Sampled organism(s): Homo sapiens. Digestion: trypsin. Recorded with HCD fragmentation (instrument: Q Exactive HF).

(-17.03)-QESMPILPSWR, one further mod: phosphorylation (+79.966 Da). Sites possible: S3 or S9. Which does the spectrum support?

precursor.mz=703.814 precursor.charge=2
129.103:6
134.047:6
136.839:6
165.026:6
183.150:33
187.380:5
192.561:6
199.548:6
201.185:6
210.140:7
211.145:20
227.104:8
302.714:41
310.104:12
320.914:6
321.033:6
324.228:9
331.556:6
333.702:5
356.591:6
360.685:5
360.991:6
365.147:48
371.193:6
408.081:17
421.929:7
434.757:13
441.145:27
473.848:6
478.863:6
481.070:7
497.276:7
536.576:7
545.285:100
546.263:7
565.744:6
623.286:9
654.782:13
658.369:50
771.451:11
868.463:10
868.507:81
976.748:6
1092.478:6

The modification must be on S3, not on S9, to fit y(4) at 545.285, y(5) at 658.369 and y(7) at 868.507. So it is S3: (-17.03)-QES(+79.97)MPILPSWR.

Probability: 0.99
Interpreted peaks: 545.285 -> y(4), 868.507 -> y(7), 658.369 -> y(5), 183.150 -> internal PI-CO, 441.145 -> b(4)-H3PO4, 211.145 -> internal PI, 408.081 -> b(3), 434.757 -> y(7) 2+, 310.104 -> b(3)-H3PO4, 771.451 -> y(6), 324.228 -> internal PIL